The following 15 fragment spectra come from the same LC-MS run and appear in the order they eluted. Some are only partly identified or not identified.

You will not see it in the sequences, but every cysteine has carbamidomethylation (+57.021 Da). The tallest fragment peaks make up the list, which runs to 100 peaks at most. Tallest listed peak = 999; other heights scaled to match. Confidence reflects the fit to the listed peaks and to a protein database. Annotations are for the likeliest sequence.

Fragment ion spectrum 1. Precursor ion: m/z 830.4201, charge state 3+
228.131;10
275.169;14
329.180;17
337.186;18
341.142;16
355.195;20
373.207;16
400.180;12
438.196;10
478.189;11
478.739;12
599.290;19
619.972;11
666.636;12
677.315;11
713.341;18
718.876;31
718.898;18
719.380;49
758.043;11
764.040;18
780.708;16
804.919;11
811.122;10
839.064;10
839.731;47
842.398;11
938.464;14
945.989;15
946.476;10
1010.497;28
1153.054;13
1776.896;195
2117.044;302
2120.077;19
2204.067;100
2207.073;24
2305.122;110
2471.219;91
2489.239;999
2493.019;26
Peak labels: 275.169 y3 +AGK | 478.739 y10++ | 718.876 y14++ | 804.919 y16++ +GD | 1776.896 y18 +PA | 945.989 y19++ +N | 1010.497 y20++ +E | 2117.044 y21 +P | 2204.067 y22 +S | 2305.122 y23 +T | 1153.054 y23++ | 373.207 b4 | 713.341 b7 +PEN | 938.464 b10 +PAG | 329.180 y4-NH3 | 842.398 y9-NH3 | 355.195 b4-H2O | 2489.239 precursor | 438.196 internal PENP | 719.380 y14++ M+1
Best match: IATSPENPAGDPNIRPQQAGEAAGK (confidence 90%)
Monoisotopic mass: 2488.2306 Da
Observed mass: 2488.238 Da

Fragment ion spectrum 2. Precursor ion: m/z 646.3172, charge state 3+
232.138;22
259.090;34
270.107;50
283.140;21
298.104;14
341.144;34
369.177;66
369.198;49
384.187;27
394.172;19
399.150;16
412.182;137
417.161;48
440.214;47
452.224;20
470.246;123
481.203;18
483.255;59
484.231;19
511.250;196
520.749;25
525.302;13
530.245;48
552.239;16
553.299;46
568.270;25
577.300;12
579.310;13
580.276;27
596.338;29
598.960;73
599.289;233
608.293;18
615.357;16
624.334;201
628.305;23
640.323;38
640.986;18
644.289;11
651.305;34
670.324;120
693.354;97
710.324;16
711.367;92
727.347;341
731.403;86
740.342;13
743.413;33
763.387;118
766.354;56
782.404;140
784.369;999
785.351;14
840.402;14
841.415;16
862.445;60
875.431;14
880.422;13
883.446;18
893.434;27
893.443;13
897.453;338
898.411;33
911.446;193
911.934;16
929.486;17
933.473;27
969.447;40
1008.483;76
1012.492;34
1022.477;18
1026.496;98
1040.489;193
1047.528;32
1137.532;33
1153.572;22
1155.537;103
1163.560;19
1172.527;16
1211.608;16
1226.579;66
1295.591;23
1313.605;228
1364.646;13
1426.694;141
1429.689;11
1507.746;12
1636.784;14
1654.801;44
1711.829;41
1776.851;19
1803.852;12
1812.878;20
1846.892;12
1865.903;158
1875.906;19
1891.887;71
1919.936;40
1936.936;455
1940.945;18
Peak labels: 232.138 y2 +GR | 369.198 y3 +H | 470.246 y4 +T | 599.289 y5 +E | 670.324 y6 +A | 727.347 y7 +G | 784.369 y8 +G | 897.453 y9 +L | 1026.496 y10 +E | 1155.537 y11 +E | 1226.579 y12 +A | 1313.605 y13 +S | 1426.694 y14 +I | 763.387 y15++ +V | 1654.801 y16 +E | 1711.829 y17 +G | 598.960 y18+++ +T(-18.01) | 1865.903 y19 +A | 283.140 b4 | 412.182 b5 +E | 511.250 b6 +V | 624.334 b7 +I | 711.367 b8 +S | 782.404 b9 +A | 911.446 b10 +E | 1040.489 b11 +E | 1153.572 b12 +L | 710.324 y7-NH3 | 766.354 y8-H2O | 880.422 y9-NH3 | 1008.483 y10-H2O | 1137.532 y11-H2O | 1295.591 y13-H2O | 1507.746 y15-H2O | 1636.784 y16-H2O | 1776.851 y18-H2O | 394.172 b5-H2O | 693.354 b8-H2O | 893.434 b10-H2O | 1022.477 b11-H2O | 384.187 a5 | 483.255 a6 | 596.338 a7 | 883.446 a10 | 1012.492 a11 | 1936.936 precursor | 259.090 internal EE | 270.107 internal T(-18.01)GE | 341.144 internal AT(-18.01)GE | 369.177 internal T(-18.01)GEV | 417.161 internal SAEE
Best match: AAT(-18.01)GEVISAEELGGAETHGR (confidence 75%); alternatively AATGE(-18.01)VISAEELGGAETHGR (confidence 5%)
Localization is not certain.
Observed mass: 1935.930 Da

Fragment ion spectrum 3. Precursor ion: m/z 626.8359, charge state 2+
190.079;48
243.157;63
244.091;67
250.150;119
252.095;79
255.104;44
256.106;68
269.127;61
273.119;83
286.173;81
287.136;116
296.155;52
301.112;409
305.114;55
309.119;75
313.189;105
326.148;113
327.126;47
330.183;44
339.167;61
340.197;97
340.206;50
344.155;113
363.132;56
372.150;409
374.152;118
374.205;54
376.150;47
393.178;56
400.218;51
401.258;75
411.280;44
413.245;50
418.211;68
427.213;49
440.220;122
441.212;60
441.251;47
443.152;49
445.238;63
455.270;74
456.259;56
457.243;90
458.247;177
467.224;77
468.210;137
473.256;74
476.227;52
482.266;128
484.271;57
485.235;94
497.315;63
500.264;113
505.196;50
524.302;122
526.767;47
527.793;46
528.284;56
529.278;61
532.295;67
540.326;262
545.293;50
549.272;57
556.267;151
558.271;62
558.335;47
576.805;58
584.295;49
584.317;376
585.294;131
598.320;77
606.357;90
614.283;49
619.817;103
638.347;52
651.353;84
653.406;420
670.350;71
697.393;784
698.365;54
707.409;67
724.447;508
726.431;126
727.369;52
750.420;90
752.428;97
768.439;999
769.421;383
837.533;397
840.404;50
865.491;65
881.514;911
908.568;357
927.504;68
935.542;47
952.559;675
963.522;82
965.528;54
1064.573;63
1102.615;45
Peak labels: 374.205 y3 +AQR | 584.317 y5 +E(-18.01)V | 697.393 y6 +L | 768.439 y7 +A | 881.514 y8 +L | 952.559 y9 +A | 598.320 y11++ +DQ | 301.112 b3 +GDQ | 372.150 b4 +A | 485.235 b5 +L | 556.267 b6 +A | 455.270 y4-H2O | 456.259 y4-NH3 | 340.197 y6-H2O++ | 750.420 y7-H2O | 935.542 y9-NH3 | 532.295 y10-NH3++ | 467.224 b5-H2O | 468.210 b5-NH3 | 651.353 b7-H2O | 273.119 a3 | 344.155 a4 | 244.091 internal DQ
Best match: GDQALALE(-18.01)VAQR (confidence 70%)
Observed mass: 1251.657 Da

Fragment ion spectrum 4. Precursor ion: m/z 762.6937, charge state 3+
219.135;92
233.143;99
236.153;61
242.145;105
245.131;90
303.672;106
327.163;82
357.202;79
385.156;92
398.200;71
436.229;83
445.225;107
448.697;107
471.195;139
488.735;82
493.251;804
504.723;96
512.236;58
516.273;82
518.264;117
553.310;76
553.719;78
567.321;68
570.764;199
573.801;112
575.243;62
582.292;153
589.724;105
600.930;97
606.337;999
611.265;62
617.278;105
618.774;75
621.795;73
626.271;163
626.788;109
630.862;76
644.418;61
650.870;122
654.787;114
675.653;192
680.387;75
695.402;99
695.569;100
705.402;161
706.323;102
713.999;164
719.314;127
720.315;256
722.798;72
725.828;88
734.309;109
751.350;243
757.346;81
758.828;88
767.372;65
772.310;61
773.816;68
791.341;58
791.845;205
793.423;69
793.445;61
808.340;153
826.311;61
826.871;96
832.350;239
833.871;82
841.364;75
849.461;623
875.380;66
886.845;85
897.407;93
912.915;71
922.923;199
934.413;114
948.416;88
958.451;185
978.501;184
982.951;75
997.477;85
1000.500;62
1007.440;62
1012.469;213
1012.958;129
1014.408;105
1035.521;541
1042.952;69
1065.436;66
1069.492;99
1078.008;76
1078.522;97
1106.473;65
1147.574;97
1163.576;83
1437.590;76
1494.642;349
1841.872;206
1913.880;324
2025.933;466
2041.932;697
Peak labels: 436.229 y4 | 493.251 y5 +G | 606.337 y6 +L | 303.672 y6++ | 705.402 y7 +V | 849.461 y9 +GS | 978.501 y10 +E | 1035.521 y11 +G | 518.264 y11++ | 1163.576 y12 +Q | 582.292 y12++ | 1913.880 y20 | 2041.932 y21 +Q | 1078.008 y22++ +L | 245.131 b2 +ML | 626.271 b12++ | 654.787 b13++ +G | 1437.590 b14 +E | 719.314 b14++ | 1494.642 b15 +G | 791.341 b16++ +S | 897.407 b18++ +VL | 751.350 y16-H2O++ | 912.915 y19-H2O++ | 1012.469 y21-H2O++ | 1012.958 y21-NH3++ | 1069.492 y22-NH3++ | 934.413 b9-H2O | 1106.473 b11-NH3 | 617.278 b12-H2O++ | 832.350 b17-NH3++
Best match: MLQAAN(+0.98)HQGGNQGEGSVLGGFGR (confidence 35%); alternatively MLQAANHQ(+0.98)GGNQGEGSVLGGFGR (confidence 25%); alternatively MLQAANHQGGN(+0.98)QGEGSVLGGFGR (confidence 20%); alternatively MLQ(+0.98)AANHQGGNQGEGSVLGGFGR (confidence 15%)
Localization is not certain.
Observed mass: 2285.059 Da

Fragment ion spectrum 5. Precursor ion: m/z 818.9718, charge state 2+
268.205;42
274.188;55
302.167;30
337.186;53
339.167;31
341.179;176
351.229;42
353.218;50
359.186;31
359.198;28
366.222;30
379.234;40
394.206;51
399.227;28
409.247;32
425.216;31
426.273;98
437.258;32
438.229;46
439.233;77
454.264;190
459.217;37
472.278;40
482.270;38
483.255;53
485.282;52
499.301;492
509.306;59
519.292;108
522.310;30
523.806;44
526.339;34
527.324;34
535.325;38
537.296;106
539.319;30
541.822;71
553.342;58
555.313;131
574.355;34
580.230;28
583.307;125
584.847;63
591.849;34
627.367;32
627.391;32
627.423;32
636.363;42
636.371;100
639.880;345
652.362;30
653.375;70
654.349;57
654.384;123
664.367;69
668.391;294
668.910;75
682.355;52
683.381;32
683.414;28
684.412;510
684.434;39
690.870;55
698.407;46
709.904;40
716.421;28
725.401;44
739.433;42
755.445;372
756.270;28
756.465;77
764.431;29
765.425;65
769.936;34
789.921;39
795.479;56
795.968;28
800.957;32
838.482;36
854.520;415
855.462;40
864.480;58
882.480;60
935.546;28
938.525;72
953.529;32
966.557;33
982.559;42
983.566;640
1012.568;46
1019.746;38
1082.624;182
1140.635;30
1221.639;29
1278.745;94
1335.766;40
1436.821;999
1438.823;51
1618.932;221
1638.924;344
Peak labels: 274.188 y2 +VR | 499.301 y4 +PQ | 627.391 y5 +K | 684.412 y6 +G | 755.445 y7 +A | 854.520 y8 +V | 983.566 y9 +E | 1082.624 y10 +V | 541.822 y10++ | 1278.745 y12 +PV | 639.880 y12++ | 1335.766 y13 +G | 668.391 y13++ | 1436.821 y14 +T | 302.167 b3 +TVT | 359.198 b4 +G | 555.313 b6 +PV | 654.384 b7 +V | 882.480 b9 +EV | 953.529 b10 +A | 482.270 y4-NH3 | 709.904 y14-H2O++ | 341.179 b4-H2O | 438.229 b5-H2O | 537.296 b6-H2O | 636.371 b7-H2O | 765.425 b8-H2O | 864.480 b9-H2O | 353.218 internal GPVV
Best match: TVTGPVVEVAGKPQVR (confidence 99%)
Monoisotopic mass: 1635.9308 Da
Observed mass: 1635.929 Da

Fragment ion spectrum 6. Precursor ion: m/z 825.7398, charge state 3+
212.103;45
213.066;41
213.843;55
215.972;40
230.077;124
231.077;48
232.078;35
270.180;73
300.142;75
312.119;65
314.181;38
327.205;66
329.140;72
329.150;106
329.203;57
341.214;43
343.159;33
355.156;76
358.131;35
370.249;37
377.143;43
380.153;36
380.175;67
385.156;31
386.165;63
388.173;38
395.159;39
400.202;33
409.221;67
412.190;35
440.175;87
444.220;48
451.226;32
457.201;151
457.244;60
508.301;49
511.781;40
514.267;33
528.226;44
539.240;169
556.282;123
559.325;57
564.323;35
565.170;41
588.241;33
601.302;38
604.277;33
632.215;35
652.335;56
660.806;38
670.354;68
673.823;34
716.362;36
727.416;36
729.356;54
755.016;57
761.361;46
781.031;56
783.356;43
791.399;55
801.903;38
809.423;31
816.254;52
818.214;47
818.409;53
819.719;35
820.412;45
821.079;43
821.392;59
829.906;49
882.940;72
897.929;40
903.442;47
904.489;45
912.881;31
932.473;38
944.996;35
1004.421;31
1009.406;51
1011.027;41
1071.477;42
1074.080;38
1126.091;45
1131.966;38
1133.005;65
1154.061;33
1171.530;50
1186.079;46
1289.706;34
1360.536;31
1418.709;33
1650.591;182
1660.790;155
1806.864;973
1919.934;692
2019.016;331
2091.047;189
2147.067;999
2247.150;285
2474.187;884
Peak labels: 559.325 y4 | 801.903 y13++ | 1806.864 y15 +FG | 1919.934 y16 +I | 2019.016 y17 +V | 2147.067 y19 +GA | 716.362 y19+++ | 230.077 b2 +DN | 329.150 b3 +V | 386.165 b4 +G | 457.201 b5 +A | 556.282 b6 +V | 729.356 y12-NH3++ | 821.392 y14-H2O++ | 312.119 b3-NH3 | 440.175 b5-NH3 | 539.240 b6-NH3 | 652.335 b7-NH3 | 327.205 internal VGAV
Best match: DNVGAVIFGQDQ(+0.98)EIKEGDEVRR (confidence 20%); alternatively DNVGAVIFGQ(+0.98)DQEIKEGDEVRR (confidence 15%)
Localization is not certain.
Observed mass: 2474.198 Da

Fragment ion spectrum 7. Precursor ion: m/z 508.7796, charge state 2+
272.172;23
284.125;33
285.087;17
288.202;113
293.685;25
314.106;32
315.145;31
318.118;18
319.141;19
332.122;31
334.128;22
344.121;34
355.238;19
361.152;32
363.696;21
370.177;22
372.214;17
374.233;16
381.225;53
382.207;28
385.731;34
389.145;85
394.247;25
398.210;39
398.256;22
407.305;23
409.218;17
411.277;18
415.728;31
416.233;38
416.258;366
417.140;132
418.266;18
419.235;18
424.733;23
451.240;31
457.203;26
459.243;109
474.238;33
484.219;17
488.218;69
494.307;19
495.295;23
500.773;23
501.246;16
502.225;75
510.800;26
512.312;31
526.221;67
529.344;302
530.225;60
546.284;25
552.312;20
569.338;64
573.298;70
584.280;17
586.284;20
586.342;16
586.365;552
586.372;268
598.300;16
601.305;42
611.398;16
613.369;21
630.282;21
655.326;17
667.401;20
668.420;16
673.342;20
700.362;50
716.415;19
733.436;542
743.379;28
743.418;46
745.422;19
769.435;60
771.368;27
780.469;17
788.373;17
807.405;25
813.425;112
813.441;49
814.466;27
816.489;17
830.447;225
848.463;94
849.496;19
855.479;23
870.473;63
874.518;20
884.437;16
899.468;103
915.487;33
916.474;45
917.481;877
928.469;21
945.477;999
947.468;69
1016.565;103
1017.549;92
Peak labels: none
Best match: none found
Observed mass: 1015.545 Da

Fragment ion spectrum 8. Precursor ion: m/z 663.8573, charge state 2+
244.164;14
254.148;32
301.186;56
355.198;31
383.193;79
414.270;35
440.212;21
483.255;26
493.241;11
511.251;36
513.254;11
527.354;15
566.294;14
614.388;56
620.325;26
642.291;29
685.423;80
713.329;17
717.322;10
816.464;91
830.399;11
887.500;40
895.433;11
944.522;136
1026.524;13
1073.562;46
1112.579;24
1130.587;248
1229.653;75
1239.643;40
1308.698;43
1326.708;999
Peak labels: 244.164 y2 +PK | 301.186 y3 +G | 414.270 y4 +I | 527.354 y5 +L | 614.388 y6 +S | 685.423 y7 +A | 816.464 y8 +M | 887.500 y9 +A | 944.522 y10 +G | 1073.562 y11 +E | 1130.587 y12 +G | 1229.653 y13 +V | 254.148 b3 +PVG | 383.193 b4 +E | 440.212 b5 +G | 511.251 b6 +A | 642.291 b7 +M | 713.329 b8 +A | 1026.524 b11 +SLI | 1112.579 y12-H2O | 493.241 b6-H2O | 895.433 b10-H2O | 355.198 a4 | 483.255 a6 | 1326.708 precursor
Best match: PVGEGAMASLIGPK (confidence 99%)
Monoisotopic mass: 1325.7013 Da
Observed mass: 1325.700 Da

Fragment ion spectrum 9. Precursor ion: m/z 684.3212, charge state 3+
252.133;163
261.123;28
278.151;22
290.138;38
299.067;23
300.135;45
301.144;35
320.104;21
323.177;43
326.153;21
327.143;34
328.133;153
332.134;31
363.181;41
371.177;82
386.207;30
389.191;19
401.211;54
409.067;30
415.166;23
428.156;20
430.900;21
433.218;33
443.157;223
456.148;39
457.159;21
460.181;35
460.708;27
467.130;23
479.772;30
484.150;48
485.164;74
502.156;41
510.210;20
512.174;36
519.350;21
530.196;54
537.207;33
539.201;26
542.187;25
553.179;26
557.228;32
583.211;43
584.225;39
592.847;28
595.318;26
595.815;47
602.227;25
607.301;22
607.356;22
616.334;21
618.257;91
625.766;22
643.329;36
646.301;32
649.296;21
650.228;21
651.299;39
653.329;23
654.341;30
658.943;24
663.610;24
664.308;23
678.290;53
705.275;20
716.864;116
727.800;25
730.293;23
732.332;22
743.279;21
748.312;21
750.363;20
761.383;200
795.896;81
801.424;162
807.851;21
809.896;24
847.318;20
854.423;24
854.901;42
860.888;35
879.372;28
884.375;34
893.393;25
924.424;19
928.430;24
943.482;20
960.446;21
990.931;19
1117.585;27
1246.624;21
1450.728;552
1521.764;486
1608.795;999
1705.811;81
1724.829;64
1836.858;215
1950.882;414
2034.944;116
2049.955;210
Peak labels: 363.181 y3 +GMR | 801.424 y7 | 401.211 y7++ | 595.318 y10++ +MTR | 1450.728 y12 +FN | 1521.764 y13 +A | 761.383 y13++ | 1608.795 y14 +S | 651.299 y17+++ +N(-17.03)MD | 328.133 b3 +VN(-17.03)M | 443.157 b4 +D | 530.196 b5 +S | 625.766 b11++ | 643.329 y11-H2O++ | 716.864 y12-H2O++ | 795.896 y14-H2O++ | 1705.811 y15-H2O | 1836.858 y16-H2O | 512.174 b5-H2O | 583.211 b6-H2O | 730.293 b7-H2O | 300.135 a3 | 415.166 a4
Best match: VN(-17.03)MDSAFNMTRPVIEGMR (confidence 40%)
Observed mass: 2049.942 Da

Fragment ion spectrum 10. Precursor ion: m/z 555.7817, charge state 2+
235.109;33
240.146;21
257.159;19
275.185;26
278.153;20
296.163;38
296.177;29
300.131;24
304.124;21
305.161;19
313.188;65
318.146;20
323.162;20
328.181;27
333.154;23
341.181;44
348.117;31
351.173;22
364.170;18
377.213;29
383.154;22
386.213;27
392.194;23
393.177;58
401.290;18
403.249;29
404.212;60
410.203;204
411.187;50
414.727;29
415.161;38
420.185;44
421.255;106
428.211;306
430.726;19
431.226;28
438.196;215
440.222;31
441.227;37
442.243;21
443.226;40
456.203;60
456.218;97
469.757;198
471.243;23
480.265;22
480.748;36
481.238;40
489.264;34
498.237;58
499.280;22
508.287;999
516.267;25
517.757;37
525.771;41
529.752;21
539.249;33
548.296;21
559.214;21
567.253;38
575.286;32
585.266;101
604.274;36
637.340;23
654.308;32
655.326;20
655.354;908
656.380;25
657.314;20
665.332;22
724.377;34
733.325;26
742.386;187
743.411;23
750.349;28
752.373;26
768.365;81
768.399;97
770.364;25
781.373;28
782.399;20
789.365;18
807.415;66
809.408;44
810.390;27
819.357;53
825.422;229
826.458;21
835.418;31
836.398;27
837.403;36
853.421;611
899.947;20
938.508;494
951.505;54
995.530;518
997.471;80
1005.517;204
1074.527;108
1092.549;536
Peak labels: 421.255 y3 +FVR | 508.287 y4 +S | 655.354 y5 +F | 328.181 y5++ | 742.386 y6 +S | 825.422 y7 +T(-18.01) | 938.508 y8 +L | 469.757 y8++ | 995.530 y9 +G | 456.203 b5 | 257.159 y2-NH3 | 637.340 y5-H2O | 724.377 y6-H2O | 807.415 y7-H2O | 404.212 y7-H2O++ | 489.264 y9-H2O++ | 438.196 b5-H2O | 585.266 b6-H2O | 428.211 a5 | 235.109 internal SF | 318.146 internal T(-18.01)SF | 341.181 internal GLT(-18.01)S | 431.226 internal LT(-18.01)SF
Best match: DGLT(-18.01)SFSFVR (confidence 90%)
Monoisotopic mass: 1109.5506 Da
Observed mass: 1109.549 Da

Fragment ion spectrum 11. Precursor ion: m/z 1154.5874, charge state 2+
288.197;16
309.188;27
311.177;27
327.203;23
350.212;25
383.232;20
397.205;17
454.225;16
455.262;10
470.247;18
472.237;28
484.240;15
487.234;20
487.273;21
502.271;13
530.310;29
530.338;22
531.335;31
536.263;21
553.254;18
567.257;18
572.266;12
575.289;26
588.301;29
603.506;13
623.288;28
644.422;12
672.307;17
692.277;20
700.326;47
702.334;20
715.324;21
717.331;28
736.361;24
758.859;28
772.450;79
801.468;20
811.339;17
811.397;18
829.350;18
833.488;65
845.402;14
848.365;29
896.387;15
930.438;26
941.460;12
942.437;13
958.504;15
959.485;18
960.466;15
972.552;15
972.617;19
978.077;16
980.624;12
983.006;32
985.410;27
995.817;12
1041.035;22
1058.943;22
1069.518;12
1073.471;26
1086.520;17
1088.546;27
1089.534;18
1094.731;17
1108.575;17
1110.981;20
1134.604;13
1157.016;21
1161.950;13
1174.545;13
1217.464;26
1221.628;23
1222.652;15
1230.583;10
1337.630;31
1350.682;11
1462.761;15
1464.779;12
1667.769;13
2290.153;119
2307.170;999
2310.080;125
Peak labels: 530.338 y4 | 772.450 y6 +EI | 1134.604 y9 +YQA | 1221.628 y10 +S | 1462.761 y12 +LQ | 1041.035 y18++ | 327.203 b3 +QVV | 588.301 b6 +SSS | 717.331 b7 +E | 959.485 b9 +Q(+0.98)L | 1174.545 b11 +QS | 1337.630 b12 +Y | 309.188 b3-H2O | 397.205 b4-NH3 | 484.240 b5-NH3 | 700.326 b7-NH3 | 829.350 b8-NH3 | 941.460 b9-H2O | 942.437 b9-NH3 | 1069.518 b10-H2O
Best match: QVVSSSEQ(+0.98)LQSYQAEIIELR (confidence 75%); alternatively QVVSSSEQLQ(+0.98)SYQAEIIELR (confidence 25%)
Localization is not certain.
Observed mass: 2307.160 Da

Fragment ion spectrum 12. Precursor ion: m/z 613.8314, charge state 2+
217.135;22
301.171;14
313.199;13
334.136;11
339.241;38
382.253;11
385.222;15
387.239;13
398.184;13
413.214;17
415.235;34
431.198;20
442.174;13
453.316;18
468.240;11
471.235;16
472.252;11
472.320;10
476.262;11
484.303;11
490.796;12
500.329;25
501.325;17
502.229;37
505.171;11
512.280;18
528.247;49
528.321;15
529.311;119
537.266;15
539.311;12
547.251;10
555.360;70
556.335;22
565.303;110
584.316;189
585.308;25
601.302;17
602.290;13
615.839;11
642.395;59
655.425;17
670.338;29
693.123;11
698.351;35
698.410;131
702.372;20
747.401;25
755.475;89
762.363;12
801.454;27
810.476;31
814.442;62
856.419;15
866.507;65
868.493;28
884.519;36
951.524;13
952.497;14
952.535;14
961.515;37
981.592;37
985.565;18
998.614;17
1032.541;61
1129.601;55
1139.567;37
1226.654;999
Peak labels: 529.311 y5 | 814.442 y8 +DAV | 961.515 y9 +F | 1032.541 y10 +A | 1129.601 y11 +P | 565.303 y11++ | 413.214 b4 | 528.247 b5 +D | 698.351 b7 +AV | 313.199 y3-H2O | 415.235 y4-NH3 | 512.280 y5-NH3 | 472.252 y9-H2O++ | 385.222 a4 | 1226.654 precursor
Best match: PPAFDAVPTGVR (confidence 99%)
Monoisotopic mass: 1225.6455 Da
Observed mass: 1225.648 Da

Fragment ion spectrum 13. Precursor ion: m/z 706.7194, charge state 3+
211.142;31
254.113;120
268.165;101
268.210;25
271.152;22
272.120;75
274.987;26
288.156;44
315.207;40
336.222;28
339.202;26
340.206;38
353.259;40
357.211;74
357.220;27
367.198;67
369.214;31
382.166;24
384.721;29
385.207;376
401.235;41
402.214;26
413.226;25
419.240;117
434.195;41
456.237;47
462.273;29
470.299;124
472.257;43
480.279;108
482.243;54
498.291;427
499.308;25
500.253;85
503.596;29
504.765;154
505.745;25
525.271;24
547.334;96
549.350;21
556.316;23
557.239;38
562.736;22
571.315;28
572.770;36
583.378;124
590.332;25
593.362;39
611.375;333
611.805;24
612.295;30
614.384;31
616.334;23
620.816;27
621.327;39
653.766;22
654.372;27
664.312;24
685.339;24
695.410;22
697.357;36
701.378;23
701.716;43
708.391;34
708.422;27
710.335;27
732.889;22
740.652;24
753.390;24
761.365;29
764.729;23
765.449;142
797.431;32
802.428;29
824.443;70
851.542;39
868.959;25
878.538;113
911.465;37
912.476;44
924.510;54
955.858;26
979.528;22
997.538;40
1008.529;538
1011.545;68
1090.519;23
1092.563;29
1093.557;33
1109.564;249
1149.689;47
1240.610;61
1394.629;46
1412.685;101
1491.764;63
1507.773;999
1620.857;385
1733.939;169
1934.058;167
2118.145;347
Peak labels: 419.240 y3 +PFR | 547.334 y4 +K | 824.443 y7 +GGY | 911.465 y8 +S | 456.237 y8++ | 1008.529 y9 +P | 504.765 y9++ | 1109.564 y10 +T | 1240.610 y11 +M | 620.816 y11++ | 1507.773 y14 +PGL | 1620.857 y15 +L | 1733.939 y16 +I | 1934.058 y18 +SL | 272.120 b3 +PSS | 385.207 b4 +L | 498.291 b5 +I | 611.375 b6 +L | 708.422 b7 +P | 765.449 b8 +G | 878.538 b9 +L | 402.214 y3-NH3 | 611.805 y11-H2O++ | 612.295 y11-NH3++ | 697.357 y13-NH3++ | 802.428 y15-NH3++ | 254.113 b3-H2O | 367.198 b4-H2O | 480.279 b5-H2O | 593.362 b6-H2O | 357.211 a4 | 470.299 a5 | 583.378 a6 | 2118.145 precursor | 211.142 internal LP | 268.165 internal LPG | 288.156 internal SSL | 500.253 internal PGLMT
Best match: PSSLILPGLMTPSGGYKPFR (confidence 99%)
Monoisotopic mass: 2117.1343 Da
Observed mass: 2117.136 Da

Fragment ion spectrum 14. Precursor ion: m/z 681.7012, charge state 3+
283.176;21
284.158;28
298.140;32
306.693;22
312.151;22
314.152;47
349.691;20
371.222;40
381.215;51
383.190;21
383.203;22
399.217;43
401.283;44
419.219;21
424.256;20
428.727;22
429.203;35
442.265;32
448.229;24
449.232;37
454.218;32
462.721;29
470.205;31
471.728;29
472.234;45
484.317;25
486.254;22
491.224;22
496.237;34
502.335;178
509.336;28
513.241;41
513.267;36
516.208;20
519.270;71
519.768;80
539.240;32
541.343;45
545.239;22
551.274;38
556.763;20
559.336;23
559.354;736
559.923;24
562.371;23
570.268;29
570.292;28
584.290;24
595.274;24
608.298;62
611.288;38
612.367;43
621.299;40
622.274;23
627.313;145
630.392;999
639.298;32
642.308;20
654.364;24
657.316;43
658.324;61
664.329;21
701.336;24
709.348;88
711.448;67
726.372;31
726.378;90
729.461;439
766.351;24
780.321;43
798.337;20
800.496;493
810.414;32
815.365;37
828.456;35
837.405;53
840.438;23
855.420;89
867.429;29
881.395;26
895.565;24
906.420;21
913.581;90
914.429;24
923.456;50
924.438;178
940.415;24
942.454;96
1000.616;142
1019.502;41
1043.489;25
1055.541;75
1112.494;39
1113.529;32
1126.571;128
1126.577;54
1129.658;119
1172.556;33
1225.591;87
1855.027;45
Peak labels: 401.283 y3 +ILR | 502.335 y4 +T | 559.354 y5 +G | 630.392 y6 +A | 729.461 y7 +V | 800.496 y8 +A | 913.581 y9 +I | 1000.616 y10 +S | 1129.658 y11 +E | 1855.027 y18 | 701.336 b7 | 815.365 b8 +N | 914.429 b9 +V | 1043.489 b10 +E | 484.317 y4-H2O | 541.343 y5-H2O | 306.693 y6-H2O++ | 711.448 y7-H2O | 895.565 y9-H2O | 470.205 b5-H2O | 798.337 b8-NH3 | 1112.494 b11-H2O | 1225.591 b12-H2O | 513.267 internal PTTVN | 627.313 internal PTTVNN
Best match: GMPTTVNNVESIAVAGTILR (confidence 99%)
Monoisotopic mass: 2042.0830 Da
Observed mass: 2042.082 Da

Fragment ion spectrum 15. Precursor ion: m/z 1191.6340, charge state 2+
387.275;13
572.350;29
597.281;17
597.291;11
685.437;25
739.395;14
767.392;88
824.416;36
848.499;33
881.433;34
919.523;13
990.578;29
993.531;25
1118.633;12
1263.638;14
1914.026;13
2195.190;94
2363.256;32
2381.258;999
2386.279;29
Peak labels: 387.275 y3 +LVR | 572.350 y5 +NA | 685.437 y6 +L | 848.499 y7 +Y | 919.523 y8 +A | 990.578 y9 +A | 1118.633 y10 +Q | 1914.026 y18 | 2195.190 y21 +PLA | 597.291 b6 | 767.392 b8 +GL | 824.416 b9 +G | 881.433 b10 +G | 1263.638 b13 +PWV | 739.395 a8 | 2381.258 precursor
Best match: GEPLAEGLGGPWVQAAYLNALVR isolated at M+1 (confidence 99%)
Monoisotopic mass: 2380.2539 Da
Observed mass: 2381.253 Da (M+1 peak)

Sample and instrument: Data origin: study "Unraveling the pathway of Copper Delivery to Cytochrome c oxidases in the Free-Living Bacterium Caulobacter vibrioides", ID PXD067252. The specimen is from Caulobacter vibrioides NA1000. The protease here was trypsin. The mass spectrometer used for acquisition was timsTOF Pro.